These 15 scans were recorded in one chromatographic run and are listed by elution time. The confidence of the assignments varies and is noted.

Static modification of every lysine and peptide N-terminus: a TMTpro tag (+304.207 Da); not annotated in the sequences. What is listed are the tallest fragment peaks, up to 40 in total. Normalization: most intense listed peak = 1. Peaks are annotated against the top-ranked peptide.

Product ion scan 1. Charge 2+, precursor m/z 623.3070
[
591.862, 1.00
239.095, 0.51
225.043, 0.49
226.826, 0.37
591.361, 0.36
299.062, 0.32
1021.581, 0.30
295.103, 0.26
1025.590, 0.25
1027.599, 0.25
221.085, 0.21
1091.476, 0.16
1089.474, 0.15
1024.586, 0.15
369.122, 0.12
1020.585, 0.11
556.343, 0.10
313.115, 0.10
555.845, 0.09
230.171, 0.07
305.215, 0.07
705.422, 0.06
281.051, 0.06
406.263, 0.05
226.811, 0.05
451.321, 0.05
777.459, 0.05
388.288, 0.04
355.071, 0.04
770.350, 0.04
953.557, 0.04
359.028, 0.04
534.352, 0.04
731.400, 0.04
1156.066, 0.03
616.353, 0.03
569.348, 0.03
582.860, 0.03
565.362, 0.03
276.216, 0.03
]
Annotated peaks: none
Candidate: unidentified

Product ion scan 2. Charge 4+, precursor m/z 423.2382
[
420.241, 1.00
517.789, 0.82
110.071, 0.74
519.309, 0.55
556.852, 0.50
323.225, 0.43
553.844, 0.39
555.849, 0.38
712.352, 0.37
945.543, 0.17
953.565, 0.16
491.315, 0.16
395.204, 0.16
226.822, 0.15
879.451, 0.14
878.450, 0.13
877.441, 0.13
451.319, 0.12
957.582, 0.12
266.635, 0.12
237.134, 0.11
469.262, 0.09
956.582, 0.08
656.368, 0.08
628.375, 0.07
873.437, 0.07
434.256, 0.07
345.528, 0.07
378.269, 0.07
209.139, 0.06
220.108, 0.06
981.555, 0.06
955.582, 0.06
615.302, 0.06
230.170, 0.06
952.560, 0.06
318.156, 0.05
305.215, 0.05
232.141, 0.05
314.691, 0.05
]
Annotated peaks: none
Candidate: not identified

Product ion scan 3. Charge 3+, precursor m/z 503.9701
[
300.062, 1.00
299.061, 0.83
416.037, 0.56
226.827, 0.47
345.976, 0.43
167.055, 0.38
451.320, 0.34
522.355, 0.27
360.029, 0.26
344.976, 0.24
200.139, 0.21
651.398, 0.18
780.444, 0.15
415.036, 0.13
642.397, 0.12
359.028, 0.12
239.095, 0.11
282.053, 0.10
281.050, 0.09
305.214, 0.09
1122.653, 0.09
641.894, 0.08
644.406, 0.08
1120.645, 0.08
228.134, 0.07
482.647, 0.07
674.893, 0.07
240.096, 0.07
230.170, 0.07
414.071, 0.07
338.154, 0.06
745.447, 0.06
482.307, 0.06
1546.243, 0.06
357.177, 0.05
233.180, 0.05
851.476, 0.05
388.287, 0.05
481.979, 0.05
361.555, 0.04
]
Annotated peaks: none
Candidate: unassigned

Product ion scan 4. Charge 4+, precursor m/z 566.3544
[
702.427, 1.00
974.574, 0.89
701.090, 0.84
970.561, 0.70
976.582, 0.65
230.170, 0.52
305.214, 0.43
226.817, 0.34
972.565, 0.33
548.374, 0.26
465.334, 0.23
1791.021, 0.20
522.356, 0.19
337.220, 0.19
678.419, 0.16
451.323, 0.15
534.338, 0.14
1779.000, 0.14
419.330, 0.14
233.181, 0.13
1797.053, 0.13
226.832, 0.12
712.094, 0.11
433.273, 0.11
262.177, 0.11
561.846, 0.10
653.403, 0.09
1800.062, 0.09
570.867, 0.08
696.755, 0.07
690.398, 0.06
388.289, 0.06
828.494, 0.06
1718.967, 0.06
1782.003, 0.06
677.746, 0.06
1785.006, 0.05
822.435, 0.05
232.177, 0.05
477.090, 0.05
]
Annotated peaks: 451.323 (y1), 570.867 (y4(2+)), 433.273 (b1), 561.846 (b4(2+)), 690.398 (b6(2+)), 305.214 (tag ion)
Candidate: QQKEQEKK
Match probability: 65%
Lower-ranked matches: none close

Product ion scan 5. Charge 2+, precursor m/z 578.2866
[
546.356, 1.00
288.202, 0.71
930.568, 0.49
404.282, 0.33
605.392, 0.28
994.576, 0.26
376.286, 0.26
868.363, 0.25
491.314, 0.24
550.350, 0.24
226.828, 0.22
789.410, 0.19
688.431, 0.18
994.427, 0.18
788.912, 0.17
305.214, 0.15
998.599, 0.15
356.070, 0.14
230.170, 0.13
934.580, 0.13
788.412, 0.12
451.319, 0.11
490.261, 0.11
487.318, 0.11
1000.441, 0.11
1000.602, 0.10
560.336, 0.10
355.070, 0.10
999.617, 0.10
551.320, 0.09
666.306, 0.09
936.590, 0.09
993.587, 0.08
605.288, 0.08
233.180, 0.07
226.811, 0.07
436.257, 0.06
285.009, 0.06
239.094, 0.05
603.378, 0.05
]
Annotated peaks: 288.202 (y2), 490.261 (y4), 605.288 (y5), 436.257 (b1), 666.306 (b3), 868.363 (b5), 305.214 (tag ion)
Candidate: MDDSDIR
Match probability: 60%
Lower-ranked matches: none close

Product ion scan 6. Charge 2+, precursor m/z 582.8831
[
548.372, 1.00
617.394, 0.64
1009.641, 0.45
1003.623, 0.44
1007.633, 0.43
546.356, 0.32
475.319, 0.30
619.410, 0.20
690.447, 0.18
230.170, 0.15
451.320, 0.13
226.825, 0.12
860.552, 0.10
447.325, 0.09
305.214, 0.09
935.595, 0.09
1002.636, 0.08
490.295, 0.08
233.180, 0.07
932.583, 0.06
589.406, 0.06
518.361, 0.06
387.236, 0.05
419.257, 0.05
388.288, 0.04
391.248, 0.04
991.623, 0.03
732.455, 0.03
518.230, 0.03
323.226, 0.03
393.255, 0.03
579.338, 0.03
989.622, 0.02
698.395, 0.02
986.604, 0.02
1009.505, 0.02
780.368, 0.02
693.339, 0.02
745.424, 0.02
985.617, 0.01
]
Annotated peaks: none
Candidate: unidentified

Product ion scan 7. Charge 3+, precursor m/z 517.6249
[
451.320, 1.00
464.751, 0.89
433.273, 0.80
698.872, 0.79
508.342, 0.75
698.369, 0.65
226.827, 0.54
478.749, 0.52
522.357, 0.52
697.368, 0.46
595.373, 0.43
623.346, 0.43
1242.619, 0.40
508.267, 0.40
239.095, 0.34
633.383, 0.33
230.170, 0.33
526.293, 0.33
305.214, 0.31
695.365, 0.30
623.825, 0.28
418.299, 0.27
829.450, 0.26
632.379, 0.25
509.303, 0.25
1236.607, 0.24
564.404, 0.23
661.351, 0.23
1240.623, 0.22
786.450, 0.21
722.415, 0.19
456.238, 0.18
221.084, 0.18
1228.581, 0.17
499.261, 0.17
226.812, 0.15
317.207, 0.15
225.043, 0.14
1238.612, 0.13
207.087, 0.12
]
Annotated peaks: none
Candidate: no reliable match

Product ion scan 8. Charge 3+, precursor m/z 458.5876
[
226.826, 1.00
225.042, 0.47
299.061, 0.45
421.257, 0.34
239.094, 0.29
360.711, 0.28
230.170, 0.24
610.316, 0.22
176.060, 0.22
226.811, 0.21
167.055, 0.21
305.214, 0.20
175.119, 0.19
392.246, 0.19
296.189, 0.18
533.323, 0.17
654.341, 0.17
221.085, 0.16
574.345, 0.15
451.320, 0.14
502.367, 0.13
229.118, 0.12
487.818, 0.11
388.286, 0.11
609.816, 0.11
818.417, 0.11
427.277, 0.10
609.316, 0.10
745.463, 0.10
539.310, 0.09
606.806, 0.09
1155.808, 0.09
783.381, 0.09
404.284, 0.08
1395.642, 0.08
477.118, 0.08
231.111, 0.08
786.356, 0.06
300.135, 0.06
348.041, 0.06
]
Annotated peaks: 175.119 (y1), 296.189 (y4(2+)), 360.711 (y5(2+)), 392.246 (b1), 539.310 (b2), 654.341 (b3), 783.381 (b4), 427.277 (y3-17), 574.345 (y4-17), 818.417 (y6-17), 305.214 (tag ion)
Candidate: SFDEFIRR
Match probability: 90%
Lower-ranked matches: none close
Theoretical neutral mass: 1372.7424 Da
Precursor mass error: -1.0 ppm
Backbone bonds with an ion: 5 of 7
Protein match: Phosphatidate phosphatase APP1 catalytic domain-containing protein (Bd1034, Q6MP33)
Taxon: Bdellovibrio bacteriovorus
Order not shown by the fragments: F5-R7

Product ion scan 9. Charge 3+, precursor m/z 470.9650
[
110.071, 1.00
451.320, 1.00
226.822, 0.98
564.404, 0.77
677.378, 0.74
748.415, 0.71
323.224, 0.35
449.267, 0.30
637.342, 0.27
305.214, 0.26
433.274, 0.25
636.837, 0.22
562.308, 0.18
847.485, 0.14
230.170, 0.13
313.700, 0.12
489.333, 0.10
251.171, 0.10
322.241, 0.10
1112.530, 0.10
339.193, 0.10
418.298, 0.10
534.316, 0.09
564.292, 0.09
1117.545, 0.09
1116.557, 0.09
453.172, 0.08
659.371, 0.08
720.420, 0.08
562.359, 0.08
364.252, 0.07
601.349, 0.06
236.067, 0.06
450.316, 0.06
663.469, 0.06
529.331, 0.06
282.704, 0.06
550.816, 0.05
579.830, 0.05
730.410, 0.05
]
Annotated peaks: 451.320 (y1), 564.404 (y2), 282.704 (y2(2+)), 663.469 (y3), 677.378 (b4), 748.415 (b5), 847.485 (b6), 659.371 (b4-18), 730.410 (b5-18), 720.420 (a5), 305.214 (tag ion)
Candidate: GTVDAVLK
Match probability: 90%
Lower-ranked matches: none close
Theoretical neutral mass: 1409.8739 Da
Precursor mass error: -0.5 ppm
Backbone bonds with an ion: 4 of 7
Protein match: DUF2239 domain-containing protein (AZI87_05710, A0A162GQT1)
Taxon: Bdellovibrio bacteriovorus
Order not shown by the fragments: G1-D4

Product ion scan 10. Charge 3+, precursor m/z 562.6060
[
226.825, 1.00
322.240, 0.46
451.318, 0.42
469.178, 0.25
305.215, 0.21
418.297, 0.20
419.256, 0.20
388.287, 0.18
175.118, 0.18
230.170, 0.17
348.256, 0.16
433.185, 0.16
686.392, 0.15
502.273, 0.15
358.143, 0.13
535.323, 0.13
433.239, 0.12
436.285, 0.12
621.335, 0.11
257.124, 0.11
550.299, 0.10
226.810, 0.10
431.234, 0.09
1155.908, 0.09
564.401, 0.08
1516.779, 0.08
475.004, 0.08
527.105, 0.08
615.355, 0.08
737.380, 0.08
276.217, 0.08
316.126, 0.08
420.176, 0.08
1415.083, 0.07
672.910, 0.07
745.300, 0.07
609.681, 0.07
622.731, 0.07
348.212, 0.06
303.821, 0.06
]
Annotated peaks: none
Candidate: no peptide assigned

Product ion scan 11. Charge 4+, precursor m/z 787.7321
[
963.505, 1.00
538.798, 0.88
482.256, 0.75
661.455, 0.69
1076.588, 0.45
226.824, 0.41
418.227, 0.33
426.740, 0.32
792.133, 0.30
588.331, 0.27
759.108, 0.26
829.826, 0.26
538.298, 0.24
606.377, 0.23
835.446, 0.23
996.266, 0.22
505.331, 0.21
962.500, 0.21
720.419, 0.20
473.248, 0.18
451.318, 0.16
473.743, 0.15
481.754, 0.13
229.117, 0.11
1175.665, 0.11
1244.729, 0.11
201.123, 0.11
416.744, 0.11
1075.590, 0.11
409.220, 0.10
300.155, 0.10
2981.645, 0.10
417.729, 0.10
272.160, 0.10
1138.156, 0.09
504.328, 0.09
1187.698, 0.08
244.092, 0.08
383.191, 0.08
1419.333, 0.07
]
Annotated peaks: 451.318 (y1), 661.455 (y3), 416.744 (b4(2+)), 1138.156 (b15(2+)), 759.108 (b15(3+)), 1187.698 (b16(2+)), 792.133 (b16(3+)), 829.826 (b17(3+)), 272.160 (internal-VTA)
Candidate: EIERPVTALTIEKGEVIPLK
Match probability: 40%
Lower-ranked matches: none close

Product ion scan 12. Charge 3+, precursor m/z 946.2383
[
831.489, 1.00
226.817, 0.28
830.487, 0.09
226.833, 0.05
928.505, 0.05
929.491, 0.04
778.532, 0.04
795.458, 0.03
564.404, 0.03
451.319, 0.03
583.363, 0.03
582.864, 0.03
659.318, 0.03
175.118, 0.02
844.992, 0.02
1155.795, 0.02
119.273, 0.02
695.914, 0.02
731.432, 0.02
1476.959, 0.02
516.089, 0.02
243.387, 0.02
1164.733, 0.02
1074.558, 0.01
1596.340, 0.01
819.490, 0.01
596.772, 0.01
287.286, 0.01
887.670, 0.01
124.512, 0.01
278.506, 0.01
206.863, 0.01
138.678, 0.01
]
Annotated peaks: 451.319 (y1), 564.404 (y2), 778.532 (y4), 1164.733 (b5), 582.864 (b5(2+)), 695.914 (b7(2+)), 731.432 (b8(2+)), 795.458 (b9(2+)), 844.992 (b10(2+)), 583.363 (b5(2+) M+1)
Candidate: KLDQAPEAQVELQTLIK
Match probability: 90%
Lower-ranked matches: none close
Theoretical neutral mass: 2835.6891 Da
Precursor mass error: +1.4 ppm
Backbone bonds with an ion: 8 of 16
Protein match: Soluble lytic murein transglycosylase (Bd1285, Q6MNH0)
Taxon: Bdellovibrio bacteriovorus
Order not shown by the fragments: K1-A5, P6-E7, E11-Q13, T14-L15

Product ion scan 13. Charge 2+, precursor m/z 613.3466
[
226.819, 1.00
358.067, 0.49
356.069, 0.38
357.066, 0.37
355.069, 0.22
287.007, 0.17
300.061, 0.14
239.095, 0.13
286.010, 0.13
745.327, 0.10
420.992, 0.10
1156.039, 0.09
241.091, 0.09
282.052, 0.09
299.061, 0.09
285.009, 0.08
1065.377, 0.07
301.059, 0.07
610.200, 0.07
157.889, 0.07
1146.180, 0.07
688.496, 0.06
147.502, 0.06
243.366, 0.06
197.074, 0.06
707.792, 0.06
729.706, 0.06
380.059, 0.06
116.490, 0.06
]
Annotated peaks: none
Candidate: unknown

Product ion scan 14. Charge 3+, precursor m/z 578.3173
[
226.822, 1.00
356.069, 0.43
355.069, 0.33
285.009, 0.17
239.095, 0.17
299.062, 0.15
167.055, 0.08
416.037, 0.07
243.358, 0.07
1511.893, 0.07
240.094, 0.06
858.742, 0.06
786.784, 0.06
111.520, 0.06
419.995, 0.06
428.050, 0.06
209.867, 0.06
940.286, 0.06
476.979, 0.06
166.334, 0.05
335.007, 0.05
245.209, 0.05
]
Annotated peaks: none
Candidate: unknown

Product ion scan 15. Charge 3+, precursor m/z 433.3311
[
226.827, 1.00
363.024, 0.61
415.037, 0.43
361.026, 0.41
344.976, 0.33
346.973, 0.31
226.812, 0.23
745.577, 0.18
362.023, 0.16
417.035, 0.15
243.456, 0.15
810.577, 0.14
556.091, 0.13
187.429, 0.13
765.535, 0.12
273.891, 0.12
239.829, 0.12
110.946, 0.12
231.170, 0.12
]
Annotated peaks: none
Candidate: not identified

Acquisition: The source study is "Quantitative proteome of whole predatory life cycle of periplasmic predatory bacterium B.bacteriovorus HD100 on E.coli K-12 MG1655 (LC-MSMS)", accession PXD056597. This sample is of Bdellovibrio bacteriovorus HD100 origin. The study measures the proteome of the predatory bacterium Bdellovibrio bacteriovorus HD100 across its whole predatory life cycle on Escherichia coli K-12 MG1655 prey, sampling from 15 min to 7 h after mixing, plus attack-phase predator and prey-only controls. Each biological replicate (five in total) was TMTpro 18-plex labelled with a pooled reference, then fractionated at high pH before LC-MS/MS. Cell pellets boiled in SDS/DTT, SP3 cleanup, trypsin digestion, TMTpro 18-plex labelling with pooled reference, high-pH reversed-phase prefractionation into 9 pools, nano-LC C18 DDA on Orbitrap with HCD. The sample: strain: HD100 and K-12 MG1655; material: cell pellet; genotype: wild type; medium: Ca/HEPES buffer. The proteins were cleaved with trypsin. Data were collected on Orbitrap Fusion Lumos.